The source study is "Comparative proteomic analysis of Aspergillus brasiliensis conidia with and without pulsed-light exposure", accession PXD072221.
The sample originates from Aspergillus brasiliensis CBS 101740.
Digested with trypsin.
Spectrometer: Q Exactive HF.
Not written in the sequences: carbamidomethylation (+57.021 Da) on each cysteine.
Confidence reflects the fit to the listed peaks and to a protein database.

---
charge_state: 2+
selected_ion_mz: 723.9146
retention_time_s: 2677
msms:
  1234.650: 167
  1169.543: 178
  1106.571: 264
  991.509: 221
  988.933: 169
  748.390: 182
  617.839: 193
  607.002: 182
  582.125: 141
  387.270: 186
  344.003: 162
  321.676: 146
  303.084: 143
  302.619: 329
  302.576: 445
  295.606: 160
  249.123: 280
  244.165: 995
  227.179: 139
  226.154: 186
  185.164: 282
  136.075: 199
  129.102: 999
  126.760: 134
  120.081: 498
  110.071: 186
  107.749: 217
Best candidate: VIKDTFSLEAVPK (0.90)
Modifications: none
Molecular formula: C67H111N15O20
Bond coverage: 3 of 12
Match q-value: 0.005
From protein: Transmembrane protein 69 (ASPBRDRAFT_43954, A0A1L9UH86)
Protein's organism: Aspergillus brasiliensis
Neutral mass: 1445.815 Da
Ions assigned:
| m/z | ion |
|---|---|
| 120.081 | immonium F |
| 129.102 | y1-H2O |
| 185.164 | a2 |
| 226.154 | y2-H2O |
| 244.165 | y2 |
| 617.839 | y11^2 |
| 1106.571 | y10 |
| 1234.650 | y11 |